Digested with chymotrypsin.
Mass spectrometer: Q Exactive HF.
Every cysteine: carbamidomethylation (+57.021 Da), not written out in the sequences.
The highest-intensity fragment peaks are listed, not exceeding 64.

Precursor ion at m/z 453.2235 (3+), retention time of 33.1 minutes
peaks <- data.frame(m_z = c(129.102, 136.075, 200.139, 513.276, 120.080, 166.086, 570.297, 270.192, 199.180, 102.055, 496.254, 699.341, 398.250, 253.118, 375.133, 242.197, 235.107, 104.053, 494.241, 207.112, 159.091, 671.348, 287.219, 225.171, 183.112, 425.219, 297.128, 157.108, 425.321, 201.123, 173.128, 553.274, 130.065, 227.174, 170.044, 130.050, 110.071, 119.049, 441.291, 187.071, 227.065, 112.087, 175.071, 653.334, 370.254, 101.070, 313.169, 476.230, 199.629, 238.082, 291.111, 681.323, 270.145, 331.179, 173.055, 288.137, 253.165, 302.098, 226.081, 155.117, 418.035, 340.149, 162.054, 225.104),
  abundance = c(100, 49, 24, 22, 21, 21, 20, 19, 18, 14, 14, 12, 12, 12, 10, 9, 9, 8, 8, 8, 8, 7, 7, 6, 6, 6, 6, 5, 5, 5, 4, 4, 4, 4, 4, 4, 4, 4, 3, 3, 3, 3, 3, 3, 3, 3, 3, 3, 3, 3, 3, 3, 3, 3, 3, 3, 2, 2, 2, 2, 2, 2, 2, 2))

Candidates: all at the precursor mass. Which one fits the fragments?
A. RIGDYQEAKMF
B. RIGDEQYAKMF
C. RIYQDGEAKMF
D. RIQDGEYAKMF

Option D. Number of matched b and y ions: 5 for A, 6 for B, 5 for C and 10 for D.

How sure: 99%
Ion assignments: 101.070 imm. Q, 102.055 imm. E, 104.053 imm. M, 112.087 imm. R-NH3, 120.080 imm. F, 136.075 imm. Y, 166.086 y1, 173.055 internal DG, 187.071 internal GE, 199.629 b3^2+, 200.139 internal AK, 207.112 internal YA-CO, 235.107 internal YA, 242.197 a2, 253.165 b2-NH3, 270.192 b2, 297.128 y2, 302.098 internal DGE, 331.179 internal AKM, 370.254 a3, 398.250 b3, 425.219 y3, 494.241 internal YAKM, 496.254 y4, 513.276 b4, 553.274 b5-NH3, 570.297 b5, 671.348 a6, 681.323 b6-H2O, 699.341 b6